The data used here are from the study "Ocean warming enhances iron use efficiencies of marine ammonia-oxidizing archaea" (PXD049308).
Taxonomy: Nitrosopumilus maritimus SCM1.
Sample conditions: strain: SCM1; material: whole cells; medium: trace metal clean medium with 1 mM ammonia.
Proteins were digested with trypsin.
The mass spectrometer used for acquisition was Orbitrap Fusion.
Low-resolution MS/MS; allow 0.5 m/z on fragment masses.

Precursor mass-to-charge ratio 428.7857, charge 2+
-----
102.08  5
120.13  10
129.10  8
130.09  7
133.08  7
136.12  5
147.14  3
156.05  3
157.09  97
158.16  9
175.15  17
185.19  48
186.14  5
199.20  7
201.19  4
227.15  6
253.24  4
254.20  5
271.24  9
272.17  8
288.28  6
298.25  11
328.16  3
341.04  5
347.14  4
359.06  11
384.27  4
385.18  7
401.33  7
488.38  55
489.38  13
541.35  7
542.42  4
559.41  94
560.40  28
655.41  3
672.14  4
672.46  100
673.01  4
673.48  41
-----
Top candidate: ALLASLIR
Match confidence: 0.99
Chemical formula: C39H73N11O10; Calculated monoisotopic mass: 855.5542 Da; Precursor error: +3.1 ppm; Taxon: Nitrosopumilus maritimus; Residues the ladder does not order: A1-L2
Peak labels:
mz,ion
175.15,y1 +R
288.28,y2 +I
401.33,y3 +L
488.38,y4 +S
559.41,y5 +A
672.46,y6 +L
185.19,b2 +AL
298.25,b3 +L
655.41,y6-NH3
157.09,a2
271.24,y2-NH3 or y5-H2O 2+
489.38,y4 isotope
560.40,y5 isotope